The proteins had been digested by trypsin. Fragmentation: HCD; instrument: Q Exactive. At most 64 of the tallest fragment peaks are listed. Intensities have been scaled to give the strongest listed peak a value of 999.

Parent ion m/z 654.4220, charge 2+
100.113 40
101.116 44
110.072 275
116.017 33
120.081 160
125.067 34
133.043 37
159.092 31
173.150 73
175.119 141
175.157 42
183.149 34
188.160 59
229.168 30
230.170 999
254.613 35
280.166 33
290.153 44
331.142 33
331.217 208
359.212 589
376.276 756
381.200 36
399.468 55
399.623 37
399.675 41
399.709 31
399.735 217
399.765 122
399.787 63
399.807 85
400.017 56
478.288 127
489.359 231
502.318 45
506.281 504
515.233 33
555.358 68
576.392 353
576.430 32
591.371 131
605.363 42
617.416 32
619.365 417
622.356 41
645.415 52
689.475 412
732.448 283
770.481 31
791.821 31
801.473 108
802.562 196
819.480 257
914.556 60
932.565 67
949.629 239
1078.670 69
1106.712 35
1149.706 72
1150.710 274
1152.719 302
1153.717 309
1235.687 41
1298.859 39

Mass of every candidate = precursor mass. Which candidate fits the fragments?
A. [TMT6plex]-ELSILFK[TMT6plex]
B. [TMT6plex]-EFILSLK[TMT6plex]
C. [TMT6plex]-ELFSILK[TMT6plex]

B fits best. Matching b and y ions: 4 for A, 12 for B and 8 for C.

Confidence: very strong, 99%
Identified fragments: 120.08 is imm. F, 230.17 is intact tag, 331.22 is a1+, 359.21 is b1+, 376.28 is y1+, 478.29 is a2+, 489.36 is y2+, 506.28 is b2+, 576.39 is y3+, 591.37 is a3+, 619.37 is b3+, 645.42 is precursor-H2O++, 689.48 is y4+, 732.45 is b4+, 801.47 is b5-H2O+, 802.56 is y5+, 819.48 is b5+, 914.56 is b6-H2O+, 932.57 is b6+, 949.63 is y6+